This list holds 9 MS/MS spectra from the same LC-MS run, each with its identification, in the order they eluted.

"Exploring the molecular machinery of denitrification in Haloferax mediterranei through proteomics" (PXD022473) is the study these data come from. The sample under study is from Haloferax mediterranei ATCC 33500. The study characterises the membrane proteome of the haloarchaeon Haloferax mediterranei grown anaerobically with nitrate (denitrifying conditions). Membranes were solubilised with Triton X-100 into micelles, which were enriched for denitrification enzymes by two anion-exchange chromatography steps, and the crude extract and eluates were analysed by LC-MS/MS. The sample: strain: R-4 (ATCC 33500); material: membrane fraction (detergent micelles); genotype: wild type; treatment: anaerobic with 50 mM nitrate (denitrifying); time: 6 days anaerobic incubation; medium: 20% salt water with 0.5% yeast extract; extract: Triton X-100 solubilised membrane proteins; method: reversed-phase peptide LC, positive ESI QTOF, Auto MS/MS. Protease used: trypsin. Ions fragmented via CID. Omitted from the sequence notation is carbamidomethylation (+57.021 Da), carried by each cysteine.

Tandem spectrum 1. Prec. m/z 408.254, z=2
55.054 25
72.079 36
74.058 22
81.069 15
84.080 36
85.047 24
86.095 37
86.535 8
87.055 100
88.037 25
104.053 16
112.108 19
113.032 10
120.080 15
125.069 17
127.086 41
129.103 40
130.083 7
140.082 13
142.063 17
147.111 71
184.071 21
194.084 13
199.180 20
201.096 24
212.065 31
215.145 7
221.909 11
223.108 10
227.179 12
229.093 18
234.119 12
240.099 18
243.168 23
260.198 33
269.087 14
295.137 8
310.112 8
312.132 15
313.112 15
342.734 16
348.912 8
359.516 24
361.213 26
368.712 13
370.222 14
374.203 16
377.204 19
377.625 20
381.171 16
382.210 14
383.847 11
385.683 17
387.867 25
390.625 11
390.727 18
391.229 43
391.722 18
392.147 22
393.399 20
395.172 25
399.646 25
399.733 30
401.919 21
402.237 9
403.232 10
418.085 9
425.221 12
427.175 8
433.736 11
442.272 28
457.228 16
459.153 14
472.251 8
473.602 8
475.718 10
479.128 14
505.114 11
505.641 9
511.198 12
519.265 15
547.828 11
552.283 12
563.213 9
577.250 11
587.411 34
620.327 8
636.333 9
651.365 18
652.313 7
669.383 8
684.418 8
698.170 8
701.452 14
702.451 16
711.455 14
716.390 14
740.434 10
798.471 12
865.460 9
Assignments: 147.111 [y1+ +K]; 260.198 [y2+ +I]; 587.411 [y5+ +TLI]; 701.452 [y6+ +N]; 229.093 [b2+ +NN]; 669.383 [b6+]; 129.103 [y1-H2O+]; 243.168 [y2-NH3+]; 684.418 [y6-NH3+]; 212.065 [b2-NH3+]; 312.132 [b3-H2O+]; 313.112 [b3-NH3+]; 425.221 [b4-H2O+]; 87.055 [a1+]; 201.096 [a2+]; 399.733 [p-NH3++]; 74.058 [imm T]; 84.080 [imm K-NH3]; 86.095 [imm L/I]
Rank 1: NNTLIIK [fairly confident]
Calculated mass: 814.4913 Da | From protein: Uncharacterized protein (HFX_1087, I3R3J3) | Protein's organism: Haloferax mediterranei

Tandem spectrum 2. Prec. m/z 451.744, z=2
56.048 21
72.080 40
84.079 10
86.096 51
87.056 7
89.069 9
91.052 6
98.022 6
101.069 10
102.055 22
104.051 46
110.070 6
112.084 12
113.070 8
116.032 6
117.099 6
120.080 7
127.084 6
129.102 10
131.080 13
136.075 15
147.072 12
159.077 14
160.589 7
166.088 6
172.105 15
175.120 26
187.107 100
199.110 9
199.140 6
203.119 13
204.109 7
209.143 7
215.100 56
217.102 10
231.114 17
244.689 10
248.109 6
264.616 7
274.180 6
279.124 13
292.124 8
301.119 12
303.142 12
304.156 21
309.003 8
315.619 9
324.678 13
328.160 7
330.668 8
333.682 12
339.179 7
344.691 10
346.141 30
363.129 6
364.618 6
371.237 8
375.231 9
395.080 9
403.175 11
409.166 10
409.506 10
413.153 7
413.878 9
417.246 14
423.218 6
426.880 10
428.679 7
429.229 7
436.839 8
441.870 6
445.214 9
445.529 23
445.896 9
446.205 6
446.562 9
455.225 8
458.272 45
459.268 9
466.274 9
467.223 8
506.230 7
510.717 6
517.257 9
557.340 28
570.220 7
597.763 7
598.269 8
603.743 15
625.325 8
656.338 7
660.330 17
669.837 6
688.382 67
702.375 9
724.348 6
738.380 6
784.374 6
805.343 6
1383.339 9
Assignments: 175.120 [y1+ +R]; 371.237 [y3+ +PV]; 458.272 [y4+ +S]; 557.340 [y5+ +V]; 688.382 [y6+ +M]; 344.691 [y6++]; 215.100 [b2+ +DV]; 346.141 [b3+ +M]; 445.214 [b4+ +V]; 187.107 [a2+]; 72.080 [imm V]; 104.051 [imm M]
Rank 1: DVMVSPVR [confident]
Calculated mass: 901.4691 Da

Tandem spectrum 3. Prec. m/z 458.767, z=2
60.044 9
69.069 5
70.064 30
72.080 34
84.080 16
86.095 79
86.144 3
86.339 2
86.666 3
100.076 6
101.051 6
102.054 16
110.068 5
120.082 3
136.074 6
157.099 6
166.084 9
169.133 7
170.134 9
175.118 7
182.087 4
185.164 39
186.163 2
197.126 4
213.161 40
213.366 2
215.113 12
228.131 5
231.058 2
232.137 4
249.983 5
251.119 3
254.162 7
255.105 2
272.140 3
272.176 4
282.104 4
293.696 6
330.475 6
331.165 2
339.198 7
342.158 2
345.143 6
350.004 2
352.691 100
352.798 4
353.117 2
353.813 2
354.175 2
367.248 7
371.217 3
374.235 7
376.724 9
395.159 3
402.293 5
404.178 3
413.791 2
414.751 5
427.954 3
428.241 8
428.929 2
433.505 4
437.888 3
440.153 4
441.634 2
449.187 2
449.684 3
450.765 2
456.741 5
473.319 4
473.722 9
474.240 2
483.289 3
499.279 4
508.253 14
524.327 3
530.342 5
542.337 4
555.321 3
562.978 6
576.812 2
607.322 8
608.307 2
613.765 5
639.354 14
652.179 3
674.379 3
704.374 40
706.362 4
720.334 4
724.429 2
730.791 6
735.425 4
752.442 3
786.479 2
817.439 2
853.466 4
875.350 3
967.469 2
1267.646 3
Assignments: 175.118 [y1+ +R]; 508.253 [y4+ +FEG]; 607.322 [y5+ +V]; 704.374 [y6+ +P]; 352.691 [y6++]; 213.161 [b2+ +VL]; 215.113 [y2-NH3+]; 185.164 [a2+]; 70.064 [imm P]; 72.080 [imm V]; 86.095 [imm L/I]; 102.054 [imm E]; 120.082 [imm F]
Rank 1: VLPVFEGR [confident]
Calculated mass: 915.5178 Da

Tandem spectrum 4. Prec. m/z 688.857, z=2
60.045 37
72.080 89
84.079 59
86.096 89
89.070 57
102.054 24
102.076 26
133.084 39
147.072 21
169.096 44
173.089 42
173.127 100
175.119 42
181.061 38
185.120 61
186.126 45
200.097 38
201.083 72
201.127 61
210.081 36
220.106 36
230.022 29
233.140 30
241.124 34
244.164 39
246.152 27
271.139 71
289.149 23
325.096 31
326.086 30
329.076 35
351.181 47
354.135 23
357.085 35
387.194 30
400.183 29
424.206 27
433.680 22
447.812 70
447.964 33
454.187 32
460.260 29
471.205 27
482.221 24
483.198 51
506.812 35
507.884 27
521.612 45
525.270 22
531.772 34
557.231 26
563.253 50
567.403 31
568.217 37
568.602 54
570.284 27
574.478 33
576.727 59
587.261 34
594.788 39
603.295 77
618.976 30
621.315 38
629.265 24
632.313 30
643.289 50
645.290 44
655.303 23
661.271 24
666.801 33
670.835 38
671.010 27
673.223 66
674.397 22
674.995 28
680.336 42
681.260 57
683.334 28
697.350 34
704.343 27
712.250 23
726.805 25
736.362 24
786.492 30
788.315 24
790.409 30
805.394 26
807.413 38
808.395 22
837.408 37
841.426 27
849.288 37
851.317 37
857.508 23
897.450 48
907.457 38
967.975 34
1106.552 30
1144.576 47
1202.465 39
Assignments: 175.119 [y1+ +R]; 246.152 [y2+ +A]; 736.362 [y6+]; 807.413 [y7+ +A]; 201.083 [b2+ +EA]; 400.183 [b4+ +AQ]; 570.284 [b6+ +AV]; 454.187 [b5-NH3+]; 102.054 [a1+]; 173.089 [a2+]; 680.336 [p-NH3++]; 72.080 [imm V]
Rank 1: EAAQAVADEFVAR [fairly confident]
Calculated mass: 1375.6732 Da | From protein: Phosphoglycolate phosphatase (cof, I3R4Z3) | Protein's organism: Haloferax mediterranei

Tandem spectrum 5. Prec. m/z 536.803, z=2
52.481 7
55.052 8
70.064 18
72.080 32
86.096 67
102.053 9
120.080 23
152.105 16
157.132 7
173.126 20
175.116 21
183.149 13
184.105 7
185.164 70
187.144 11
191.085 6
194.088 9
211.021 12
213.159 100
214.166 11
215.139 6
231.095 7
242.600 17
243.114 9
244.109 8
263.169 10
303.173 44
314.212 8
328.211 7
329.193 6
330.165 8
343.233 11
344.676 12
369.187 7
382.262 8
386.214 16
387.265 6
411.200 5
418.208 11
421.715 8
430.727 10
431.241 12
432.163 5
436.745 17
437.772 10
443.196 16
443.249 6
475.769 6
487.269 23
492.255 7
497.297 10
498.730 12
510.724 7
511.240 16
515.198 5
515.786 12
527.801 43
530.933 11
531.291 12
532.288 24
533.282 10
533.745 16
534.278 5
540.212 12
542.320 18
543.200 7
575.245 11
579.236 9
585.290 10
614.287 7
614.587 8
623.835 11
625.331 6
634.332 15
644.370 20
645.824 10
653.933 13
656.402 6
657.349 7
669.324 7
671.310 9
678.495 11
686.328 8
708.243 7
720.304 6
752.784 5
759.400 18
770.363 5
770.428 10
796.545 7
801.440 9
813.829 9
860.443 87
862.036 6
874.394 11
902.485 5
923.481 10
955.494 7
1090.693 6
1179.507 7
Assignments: 175.116 [y1+ +R]; 303.173 [y2+ +Q]; 418.208 [y3+ +D]; 531.291 [y4+ +L]; 644.370 [y5+ +I]; 759.400 [y6+ +D]; 860.443 [y7+ +T]; 430.727 [y7++]; 487.269 [y8++ +L]; 213.159 [b2+ +VL]; 314.212 [b3+ +T]; 542.320 [b5+ +DI]; 770.428 [b7+ +LD]; 421.715 [y7-H2O++]; 185.164 [a2+]; 527.801 [p-H2O++]; 187.144 [internal LT-CO]; 215.139 [internal LT]; 330.165 [internal LTD]; 443.249 [internal LTDI]; 72.080 [imm V]; 86.096 [imm L/I]
Rank 1: VLTDILDQR [confident]
Calculated mass: 1071.5924 Da | From protein: TPR repeat-containing protein (tpr, I3R0V4) | Protein's organism: Haloferax mediterranei

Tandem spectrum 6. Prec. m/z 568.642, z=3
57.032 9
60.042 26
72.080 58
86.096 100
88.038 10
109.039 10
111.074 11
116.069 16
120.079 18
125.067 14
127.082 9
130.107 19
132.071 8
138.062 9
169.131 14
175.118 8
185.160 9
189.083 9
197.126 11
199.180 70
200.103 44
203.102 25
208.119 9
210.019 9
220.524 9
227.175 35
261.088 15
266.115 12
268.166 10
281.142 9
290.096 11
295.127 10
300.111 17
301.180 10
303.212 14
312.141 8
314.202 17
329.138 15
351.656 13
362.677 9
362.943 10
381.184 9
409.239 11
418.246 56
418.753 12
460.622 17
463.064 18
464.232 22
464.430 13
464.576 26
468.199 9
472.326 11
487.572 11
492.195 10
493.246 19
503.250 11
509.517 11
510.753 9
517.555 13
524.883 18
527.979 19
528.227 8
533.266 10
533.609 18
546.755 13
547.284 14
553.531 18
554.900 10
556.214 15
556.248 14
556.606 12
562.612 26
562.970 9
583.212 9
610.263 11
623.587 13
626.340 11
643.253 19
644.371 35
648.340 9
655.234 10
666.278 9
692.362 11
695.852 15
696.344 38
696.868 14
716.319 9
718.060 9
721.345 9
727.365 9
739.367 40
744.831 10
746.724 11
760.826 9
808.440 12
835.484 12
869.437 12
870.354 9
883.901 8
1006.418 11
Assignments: 175.118 [y1+ +R]; 472.326 [y4+ +LLA]; 835.484 [y7+ +PHE]; 418.246 [y7++]; 533.266 [y9++ +DD]; 695.852 [y12++ +PVE]; 739.367 [y13++ +S]; 493.246 [y13+++]; 227.175 [b2+ +LL]; 314.202 [b3+ +S]; 869.437 [b8+]; 409.239 [y7-H2O++]; 199.180 [a2+]; 562.970 [p-NH3+++]; 72.080 [imm V]; 86.096 [imm L/I]; 88.038 [imm D]
Rank 1: LLSPVEDDPHELLAR [fairly confident]
Calculated mass: 1702.8890 Da | From protein: Uncharacterized protein (HFX_1716, I3R5B2) | Protein's organism: Haloferax mediterranei

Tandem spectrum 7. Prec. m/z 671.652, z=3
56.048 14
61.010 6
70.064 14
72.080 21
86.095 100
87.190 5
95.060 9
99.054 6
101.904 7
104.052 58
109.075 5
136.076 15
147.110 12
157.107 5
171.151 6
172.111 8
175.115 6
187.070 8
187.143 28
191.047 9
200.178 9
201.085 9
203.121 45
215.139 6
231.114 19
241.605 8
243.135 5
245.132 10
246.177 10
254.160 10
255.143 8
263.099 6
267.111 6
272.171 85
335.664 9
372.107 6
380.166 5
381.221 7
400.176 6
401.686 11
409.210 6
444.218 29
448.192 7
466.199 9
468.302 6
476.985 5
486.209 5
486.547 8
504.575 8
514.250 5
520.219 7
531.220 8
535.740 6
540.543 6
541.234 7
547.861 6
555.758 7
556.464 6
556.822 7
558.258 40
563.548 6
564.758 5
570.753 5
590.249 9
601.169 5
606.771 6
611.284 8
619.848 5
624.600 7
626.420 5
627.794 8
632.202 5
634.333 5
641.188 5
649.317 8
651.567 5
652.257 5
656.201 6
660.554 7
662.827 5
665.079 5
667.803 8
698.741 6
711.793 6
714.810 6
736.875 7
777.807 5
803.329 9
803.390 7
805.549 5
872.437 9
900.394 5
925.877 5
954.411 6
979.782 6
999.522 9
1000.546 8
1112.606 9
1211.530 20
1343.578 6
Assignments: 272.171 [y2+ +PR]; 444.218 [y4+ +GD]; 558.258 [y5+ +N]; 215.139 [b2+ +TL]; 570.753 [b9++]; 1211.530 [b10+ +A]; 157.107 [y1-H2O+]; 254.160 [y2-H2O+]; 255.143 [y2-NH3+]; 541.234 [y5-NH3+]; 486.209 [y9-NH3++]; 187.143 [a2+]; 70.064 [imm P]; 86.095 [imm L/I]; 104.052 [imm M]; 136.076 [imm Y]
Rank 1: TLYFHEYADAMLNGDPR [fairly confident]
Calculated mass: 2011.9098 Da | From protein: Dimethyl sulfoxide reductase (dmsA, I3R6N6) | Protein's organism: Haloferax mediterranei

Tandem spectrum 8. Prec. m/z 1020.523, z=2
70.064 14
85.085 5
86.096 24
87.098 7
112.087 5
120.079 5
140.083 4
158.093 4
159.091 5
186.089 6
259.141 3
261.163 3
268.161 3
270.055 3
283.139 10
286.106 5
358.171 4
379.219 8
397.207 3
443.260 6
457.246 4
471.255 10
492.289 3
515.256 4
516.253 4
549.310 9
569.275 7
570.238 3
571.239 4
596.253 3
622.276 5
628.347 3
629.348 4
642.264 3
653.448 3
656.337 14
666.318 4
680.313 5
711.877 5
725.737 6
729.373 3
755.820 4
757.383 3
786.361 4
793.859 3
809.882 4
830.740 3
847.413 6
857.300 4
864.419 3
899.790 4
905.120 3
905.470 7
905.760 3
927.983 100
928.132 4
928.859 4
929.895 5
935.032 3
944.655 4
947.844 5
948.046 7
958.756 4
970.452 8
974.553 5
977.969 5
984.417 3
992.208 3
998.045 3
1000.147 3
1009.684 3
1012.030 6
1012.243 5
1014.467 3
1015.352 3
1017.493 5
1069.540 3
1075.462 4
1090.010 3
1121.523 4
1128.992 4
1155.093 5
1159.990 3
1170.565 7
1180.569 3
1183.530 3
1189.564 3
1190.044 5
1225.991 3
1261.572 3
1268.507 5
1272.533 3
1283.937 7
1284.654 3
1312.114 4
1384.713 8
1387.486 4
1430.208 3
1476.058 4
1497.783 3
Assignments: 492.289 [y4+]; 549.310 [y5+ +G]; 970.452 [y8+ +EEY]; 1069.540 [y9+ +V]; 1170.565 [y10+ +T]; 1384.713 [y12+ +TL]; 1497.783 [y13+ +L]; 927.983 [y16++ +PPY]; 186.089 [b2+ +NA]; 283.139 [b3+ +P]; 656.337 [b6+ +PYL]; 757.383 [b7+ +T]; 158.093 [a2+]; 358.171 [internal PPY]; 471.255 [internal PPYL]; 70.064 [imm P]; 86.096 [imm L/I]; 112.087 [imm R-NH3]; 120.079 [imm F]
Rank 1: NAPPYLTLTVEEYGIGFR [confident]
Calculated mass: 2039.0364 Da

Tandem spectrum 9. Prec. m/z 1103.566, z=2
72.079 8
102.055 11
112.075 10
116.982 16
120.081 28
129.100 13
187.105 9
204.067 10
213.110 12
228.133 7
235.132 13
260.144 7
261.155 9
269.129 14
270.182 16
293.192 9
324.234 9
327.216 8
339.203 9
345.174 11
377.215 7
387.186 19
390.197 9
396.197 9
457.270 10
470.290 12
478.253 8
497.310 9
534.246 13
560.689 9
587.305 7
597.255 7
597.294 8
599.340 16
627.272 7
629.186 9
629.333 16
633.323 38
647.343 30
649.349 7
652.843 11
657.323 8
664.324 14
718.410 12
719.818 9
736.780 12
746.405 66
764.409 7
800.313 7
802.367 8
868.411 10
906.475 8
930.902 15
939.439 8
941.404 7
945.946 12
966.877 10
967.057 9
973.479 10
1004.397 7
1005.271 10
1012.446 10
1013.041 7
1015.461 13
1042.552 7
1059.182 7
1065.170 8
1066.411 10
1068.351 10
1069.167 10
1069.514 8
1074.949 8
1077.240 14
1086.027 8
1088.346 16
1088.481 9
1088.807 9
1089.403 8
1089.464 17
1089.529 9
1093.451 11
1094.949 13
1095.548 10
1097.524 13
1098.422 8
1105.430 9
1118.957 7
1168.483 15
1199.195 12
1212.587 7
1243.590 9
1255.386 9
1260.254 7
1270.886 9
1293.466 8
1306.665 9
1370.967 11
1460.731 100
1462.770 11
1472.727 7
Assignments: 764.409 [y6+]; 1306.665 [y12+]; 1460.731 [y14+ +PG]; 973.479 [y19++]; 261.155 [b2+ +LF]; 390.197 [b3+ +E]; 534.246 [b5+ +SG]; 647.343 [b6+ +L]; 746.405 [b7+ +V]; 633.323 [y5-H2O+]; 629.333 [b6-H2O+]; 718.410 [a7+]; 387.186 [internal ESGL]; 72.079 [imm V]; 102.055 [imm E]; 120.081 [imm F]
Rank 1: LFESGLVPGGDEVAALEYIAR [fairly confident]
Calculated mass: 2205.1317 Da | From protein: Anion-transporting ATPase (tpa06, I3RAB7) | Protein's organism: Haloferax mediterranei